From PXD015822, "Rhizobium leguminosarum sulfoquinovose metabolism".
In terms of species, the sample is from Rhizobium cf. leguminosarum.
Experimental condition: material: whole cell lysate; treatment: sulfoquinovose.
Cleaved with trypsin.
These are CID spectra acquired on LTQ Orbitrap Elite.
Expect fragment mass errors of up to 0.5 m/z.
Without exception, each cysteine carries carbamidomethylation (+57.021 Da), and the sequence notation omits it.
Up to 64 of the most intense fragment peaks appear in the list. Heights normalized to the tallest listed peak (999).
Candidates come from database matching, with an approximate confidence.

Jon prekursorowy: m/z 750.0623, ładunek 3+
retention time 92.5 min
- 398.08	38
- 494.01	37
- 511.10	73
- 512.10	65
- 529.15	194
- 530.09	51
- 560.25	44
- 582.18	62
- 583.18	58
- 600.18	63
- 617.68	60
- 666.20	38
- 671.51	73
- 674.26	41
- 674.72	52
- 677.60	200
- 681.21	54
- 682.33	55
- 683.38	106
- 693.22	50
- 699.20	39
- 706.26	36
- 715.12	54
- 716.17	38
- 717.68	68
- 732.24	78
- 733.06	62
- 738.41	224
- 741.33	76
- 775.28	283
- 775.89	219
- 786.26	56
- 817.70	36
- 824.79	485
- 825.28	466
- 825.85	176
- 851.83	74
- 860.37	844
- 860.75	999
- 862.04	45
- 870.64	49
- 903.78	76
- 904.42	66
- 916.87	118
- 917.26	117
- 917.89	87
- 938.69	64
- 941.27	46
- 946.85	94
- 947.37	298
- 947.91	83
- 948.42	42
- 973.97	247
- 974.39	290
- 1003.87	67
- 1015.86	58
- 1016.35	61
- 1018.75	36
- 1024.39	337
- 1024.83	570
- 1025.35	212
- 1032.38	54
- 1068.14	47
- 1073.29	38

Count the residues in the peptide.
Residues: 20.

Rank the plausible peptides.
SLTNLAVDSLDLVQLHCPPR
Conf.: confident
Other possibilities: none

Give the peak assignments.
{"y4 or b5": 529.15, "y18+++": 683.38, "y13++": 775.28, "y14++": 824.79, "y15++ or b16++": 860.37, "y16++": 916.87, "y17++": 974.39, "y18++": 1024.83}

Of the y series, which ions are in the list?
y13, y14, y16, y17 and y18.

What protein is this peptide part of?
Aldo/keto reductase (A4A59_27590, A0A154IE02, Rhizobium leguminosarum), residues 107 to 126 (not unique: other genes encoding it, 10).

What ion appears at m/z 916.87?
m/z: 916.87 | Ion: y16++ | Description: the last 16 residues (LAVDSLDLVQLHCPPR), charge 2+

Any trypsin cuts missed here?
Missed cleavages: none.